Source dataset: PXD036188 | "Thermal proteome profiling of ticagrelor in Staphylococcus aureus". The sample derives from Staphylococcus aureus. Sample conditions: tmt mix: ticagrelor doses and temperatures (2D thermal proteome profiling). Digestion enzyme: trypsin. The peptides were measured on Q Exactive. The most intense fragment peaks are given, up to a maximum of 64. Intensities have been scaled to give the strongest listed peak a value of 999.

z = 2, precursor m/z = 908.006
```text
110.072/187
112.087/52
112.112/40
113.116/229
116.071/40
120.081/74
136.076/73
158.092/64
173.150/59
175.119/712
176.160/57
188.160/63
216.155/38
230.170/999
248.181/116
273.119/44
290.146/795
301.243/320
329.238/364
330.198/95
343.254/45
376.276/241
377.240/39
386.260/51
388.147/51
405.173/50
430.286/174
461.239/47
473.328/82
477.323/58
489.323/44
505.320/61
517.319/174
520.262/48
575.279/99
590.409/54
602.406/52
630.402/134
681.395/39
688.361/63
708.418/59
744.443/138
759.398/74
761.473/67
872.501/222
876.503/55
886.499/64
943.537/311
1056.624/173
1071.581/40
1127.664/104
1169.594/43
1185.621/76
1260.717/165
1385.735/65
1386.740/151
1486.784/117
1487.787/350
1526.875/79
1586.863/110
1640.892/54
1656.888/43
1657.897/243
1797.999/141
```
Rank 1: (tmt)-VTSLNQAIALGIDDR
Confidence: probable, 90%
Also possible: none
Explained intensity: 62%
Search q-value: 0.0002
Peak annotations:
mz,ion
112.087,R-17 immonium
158.092,y1-17
175.119,y1
230.170,whole tag
273.119,y2-17
290.146,y2
301.243,a1
329.238,b1
388.147,y3-17
405.173,y3
430.286,b2
489.323,a3
517.319,b3
575.279,y5
602.406,a4
630.402,b4
688.361,y6
744.443,b5
759.398,y7
872.501,b6
943.537,b7
1056.624,b8
1071.581,y10
1127.664,b9
1185.621,y11
1385.735,y13
1486.784,y14
1640.892,b14